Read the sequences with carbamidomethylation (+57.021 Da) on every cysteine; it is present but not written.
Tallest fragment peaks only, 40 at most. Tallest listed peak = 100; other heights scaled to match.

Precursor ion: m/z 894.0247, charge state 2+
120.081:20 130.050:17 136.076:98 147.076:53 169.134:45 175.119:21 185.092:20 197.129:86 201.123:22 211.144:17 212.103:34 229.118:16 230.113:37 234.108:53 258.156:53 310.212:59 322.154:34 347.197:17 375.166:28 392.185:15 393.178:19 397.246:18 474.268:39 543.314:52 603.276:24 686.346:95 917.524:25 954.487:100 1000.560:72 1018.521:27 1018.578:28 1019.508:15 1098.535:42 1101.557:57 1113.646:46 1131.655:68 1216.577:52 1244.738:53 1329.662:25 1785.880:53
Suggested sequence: IPVIGGHSGVTIIPVLSQ, 99%
Formula: C82H139N21O23
Share of listed intensity explained: 35%
Neutral mass: 1786.035 Da
Termini: one end was not made by the enzyme
Residues the ladder does not order: I1-P2, I4-H7, S8-V10, P14-V15
Explained peaks: 1000.560 b11-H2O+, 1131.655 b12+, 310.212 b3+, 1244.738 b13+, 147.076 y1+, 234.108 y2+, 543.314 y5+, 1113.646 y11+, 1018.578 b11+, 917.524 b10+, 397.246 int. PVLS, 347.197 y3+, 130.050 y1-NH3+, 211.144 b2+

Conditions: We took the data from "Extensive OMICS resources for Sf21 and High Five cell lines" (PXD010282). The study covers Spodoptera frugiperda and Trichoplusia ni. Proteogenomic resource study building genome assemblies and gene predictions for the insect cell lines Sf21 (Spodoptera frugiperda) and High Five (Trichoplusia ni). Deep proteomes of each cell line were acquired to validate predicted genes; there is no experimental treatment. Digestion of the proteins employed trypsin. Fragment m/z values are singly charged equivalents where a charge could be assigned, and as recorded otherwise.